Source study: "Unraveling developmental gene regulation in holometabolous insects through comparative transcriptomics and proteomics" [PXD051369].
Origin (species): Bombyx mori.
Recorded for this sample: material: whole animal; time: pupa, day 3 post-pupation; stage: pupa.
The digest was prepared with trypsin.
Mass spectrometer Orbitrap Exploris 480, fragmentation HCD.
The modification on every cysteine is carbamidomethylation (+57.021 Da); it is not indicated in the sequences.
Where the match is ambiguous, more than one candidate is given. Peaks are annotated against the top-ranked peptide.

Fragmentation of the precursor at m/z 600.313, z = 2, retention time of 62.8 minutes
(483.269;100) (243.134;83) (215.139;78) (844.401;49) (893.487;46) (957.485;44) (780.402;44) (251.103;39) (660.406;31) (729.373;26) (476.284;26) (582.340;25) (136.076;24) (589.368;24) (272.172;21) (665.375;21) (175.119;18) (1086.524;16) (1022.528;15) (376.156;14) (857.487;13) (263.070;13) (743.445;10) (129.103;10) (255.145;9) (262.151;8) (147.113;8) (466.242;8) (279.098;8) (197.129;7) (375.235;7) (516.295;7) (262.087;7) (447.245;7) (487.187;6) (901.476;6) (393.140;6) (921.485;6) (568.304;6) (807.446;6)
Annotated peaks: 483.269: y4+, 243.134: b2+, 215.139: a2+, 844.401: y7+, 893.487: y8-CH4SO+, 957.485: y8+, 780.402: y7-CH4SO+, 729.373: y6+, 582.340: y5+, 272.172: y2+, 665.375: y6-CH4SO+, 175.119: y1+, 1086.524: y9+, 1022.528: y9-CH4SO+, 376.156: int. IDM[Oxidation], 263.070: int. DM[Oxidation], 255.145: y2-NH3+, 466.242: y4-NH3+, 197.129: int. VP
Call: IEIDM[Oxidation]VPNPR
Confidence: good
Other candidates: -
Mods: oxidation on M5; Chemical formula: C51H86N14O17S; Calculated mass: 1198.6016 Da; Matched intensity: 71%; Bond coverage: 8 of 9; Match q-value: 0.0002; From protein: Phenoloxidase-activating factor 2 (733001, Q1HPQ5); Residues: 294-303; Observed mass: 1198.611 Da